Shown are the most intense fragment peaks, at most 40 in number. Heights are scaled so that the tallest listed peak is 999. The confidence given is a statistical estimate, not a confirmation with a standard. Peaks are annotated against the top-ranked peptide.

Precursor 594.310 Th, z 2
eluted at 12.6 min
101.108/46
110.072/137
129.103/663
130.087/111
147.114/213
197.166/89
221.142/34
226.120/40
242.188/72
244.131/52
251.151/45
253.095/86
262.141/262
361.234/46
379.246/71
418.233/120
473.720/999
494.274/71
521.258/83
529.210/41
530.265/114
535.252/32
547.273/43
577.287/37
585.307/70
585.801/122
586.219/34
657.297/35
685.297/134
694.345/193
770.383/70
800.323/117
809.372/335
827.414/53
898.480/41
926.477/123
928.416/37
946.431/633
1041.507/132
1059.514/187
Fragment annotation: y8^2 = 473.720 | y1-H2O = 129.103 | y8 = 946.431 | y7 = 809.372 | y2 = 262.141 | y1 = 147.114 | y6 = 694.345 | y9 = 1059.514 | Imm-H = 110.072 | b9 = 1041.507 | b8 = 926.477 | parent-NH3^2 = 585.801 | y4 = 418.233 | y9^2 = 530.265 | y1-NH3 = 130.087 | int(HD) = 253.095 | b9^2 = 521.258 | b2 = 242.188 | b3 = 379.246 | b4 = 494.274 | parent-H2O^2 = 585.307 | b6 = 770.383 | b7 = 827.414 | y2-H2O = 244.131 | a1 = 101.108 | b3-H2O = 361.234 | int(IH) = 251.151 | y5 = 547.273 | int(HDFE) = 529.210 | a8 = 898.480 | y8-H2O = 928.416
Proposed peptides:
  KIHDFEGVDK [99%]
Modifications: none
Molecular formula: C53H82N14O17
Theoretical neutral mass: 1186.5982 Da
Share of listed intensity explained: 90%
Observed mass: 1186.605 Da
Specificity: one end was not made by the enzyme
Order not shown by the fragments: none

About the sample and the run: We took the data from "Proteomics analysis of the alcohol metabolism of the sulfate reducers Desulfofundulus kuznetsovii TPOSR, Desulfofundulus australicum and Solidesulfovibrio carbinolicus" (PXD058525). Recorded for this sample: material: cells; genotype: wild type; treatment: electron donor: methanol; dose: 20 mM; medium: sulfate basal medium with cobalt and vitamin B12; time: mid-exponential phase. Digestion enzyme: trypsin. Instrument and fragmentation method: Orbitrap Exploris 480, HCD.